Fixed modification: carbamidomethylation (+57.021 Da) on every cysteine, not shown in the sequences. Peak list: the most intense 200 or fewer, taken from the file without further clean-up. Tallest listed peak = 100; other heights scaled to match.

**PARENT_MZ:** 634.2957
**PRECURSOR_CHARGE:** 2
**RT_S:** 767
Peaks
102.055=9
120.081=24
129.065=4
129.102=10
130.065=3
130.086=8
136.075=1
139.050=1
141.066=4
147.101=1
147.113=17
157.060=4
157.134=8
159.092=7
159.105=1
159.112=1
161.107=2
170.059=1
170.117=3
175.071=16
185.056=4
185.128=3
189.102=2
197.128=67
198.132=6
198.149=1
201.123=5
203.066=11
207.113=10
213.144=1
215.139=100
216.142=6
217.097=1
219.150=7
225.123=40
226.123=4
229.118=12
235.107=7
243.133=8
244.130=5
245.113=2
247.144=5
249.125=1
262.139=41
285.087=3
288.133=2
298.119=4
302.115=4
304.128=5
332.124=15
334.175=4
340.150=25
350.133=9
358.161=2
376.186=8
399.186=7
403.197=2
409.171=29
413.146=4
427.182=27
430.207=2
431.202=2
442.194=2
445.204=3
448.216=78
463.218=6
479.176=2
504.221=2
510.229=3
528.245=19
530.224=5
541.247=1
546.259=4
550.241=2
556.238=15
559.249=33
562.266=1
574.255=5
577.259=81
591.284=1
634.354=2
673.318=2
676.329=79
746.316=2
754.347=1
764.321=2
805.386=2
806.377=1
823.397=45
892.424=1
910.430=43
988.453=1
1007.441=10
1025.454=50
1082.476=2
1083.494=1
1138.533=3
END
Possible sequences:
1. ELDSFVEWDK: confident
Molecular formula: C58H82N12O20 | Precursor mass error: +0.0 ppm | Intensity explained: 79% | Backbone bonds with an ion: 9 of 9 | Observed mass: 1266.577 Da | Order taken from the database: none
Ions assigned: a2 215.139 | y4 577.259 | y5 676.329 | y3 448.216 | y8 1025.454 | y6 823.397 | y7 910.430 | y2 262.139 | b2-H2O 225.123 | y4-H2O 559.249 | b4-H2O 427.182 | b3-H2O 340.150 | Imm-F 120.081 | y1 147.113 | DS-CO internal 175.071 | DSF-H2O internal 332.124 | LD internal 229.118 | DS internal 203.066 | y1-H2O 129.102 | SF-CO internal 207.113 | y8-H2O 1007.441 | DSF internal 350.133 | a1 102.055 | b2 243.133 | y1-NH3 130.086 | FVE internal 376.186 | Imm-W 159.092 | FV-CO internal 219.150 | SF internal 235.107 | a2 M+1 216.142 | LDSF internal 463.218 | y2-H2O 244.130 | b5-H2O 574.255 | VEWD internal 530.224 | FV internal 247.144 | LD-CO internal 201.123 | WD internal 302.115 | SFV internal 334.175 | DS-H2O internal 185.056 | y9 1138.533 | y6-H2O(2+) 403.197 | y3-H2O 430.207 | b3 358.161 | y2-NH3 245.113 | b6-H2O 673.318 | y8-H2O(2+) 504.221 | y6-H2O 805.386 | FVEW internal 562.266 | y6-NH3 806.377 | y7-H2O 892.424 | SF-H2O internal 217.097

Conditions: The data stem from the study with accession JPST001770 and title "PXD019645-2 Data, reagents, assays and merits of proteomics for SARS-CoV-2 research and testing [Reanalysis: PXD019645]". The enzyme used for digestion was trypsin. Instrument: Orbitrap Fusion Lumos.